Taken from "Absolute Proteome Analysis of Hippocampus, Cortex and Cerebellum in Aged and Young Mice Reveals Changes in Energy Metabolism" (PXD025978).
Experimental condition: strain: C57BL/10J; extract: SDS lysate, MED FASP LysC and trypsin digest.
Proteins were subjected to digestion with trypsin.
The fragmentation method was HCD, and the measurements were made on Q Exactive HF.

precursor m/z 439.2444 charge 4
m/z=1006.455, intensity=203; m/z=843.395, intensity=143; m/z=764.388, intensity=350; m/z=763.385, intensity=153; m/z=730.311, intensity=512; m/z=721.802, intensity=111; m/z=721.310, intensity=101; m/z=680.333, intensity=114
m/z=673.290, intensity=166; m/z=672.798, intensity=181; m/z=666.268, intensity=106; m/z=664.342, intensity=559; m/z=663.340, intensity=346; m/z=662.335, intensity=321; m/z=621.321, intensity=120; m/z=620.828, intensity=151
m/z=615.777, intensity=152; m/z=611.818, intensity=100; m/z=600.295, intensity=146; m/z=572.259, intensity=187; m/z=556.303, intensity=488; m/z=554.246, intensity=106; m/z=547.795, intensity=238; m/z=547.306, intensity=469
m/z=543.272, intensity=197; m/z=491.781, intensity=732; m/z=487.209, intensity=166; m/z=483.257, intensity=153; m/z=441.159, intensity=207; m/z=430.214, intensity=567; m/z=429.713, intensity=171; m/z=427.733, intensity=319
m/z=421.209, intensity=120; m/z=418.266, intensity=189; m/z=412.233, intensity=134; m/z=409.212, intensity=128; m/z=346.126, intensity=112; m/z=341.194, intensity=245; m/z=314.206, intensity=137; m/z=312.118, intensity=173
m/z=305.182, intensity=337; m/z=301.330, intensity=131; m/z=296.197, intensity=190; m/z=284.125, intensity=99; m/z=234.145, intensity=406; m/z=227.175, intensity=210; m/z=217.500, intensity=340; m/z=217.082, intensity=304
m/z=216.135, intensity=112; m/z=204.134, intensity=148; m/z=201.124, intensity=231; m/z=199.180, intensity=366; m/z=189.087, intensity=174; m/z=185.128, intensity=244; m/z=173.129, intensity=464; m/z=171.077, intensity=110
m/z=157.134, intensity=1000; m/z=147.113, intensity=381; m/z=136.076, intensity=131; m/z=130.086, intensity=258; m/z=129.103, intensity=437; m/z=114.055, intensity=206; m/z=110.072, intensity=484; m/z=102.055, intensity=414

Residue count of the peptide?
A total of 15 residues.

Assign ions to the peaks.
102.055 is immonium E; 110.072 is immonium H; 129.103 is y_1-H2O; 130.086 is y_1-NH3; 147.113 is y_1; 199.180 is a_2; 227.175 is b_2; 296.197 is b_3-H2O; 314.206 is b_3; 346.126 is internal SEE; 491.781 is y_8++; 547.306 is y_9-H2O++; 547.795 is y_9-NH3++; 556.303 is y_9++; 611.818 is y_10-H2O++; 620.828 is y_10++; 664.342 is y_11++; 764.388 is y_13++

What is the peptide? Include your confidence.
ILSLSEEGSLERHRK (prob. 0.99)

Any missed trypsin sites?
2, after R12 and R14.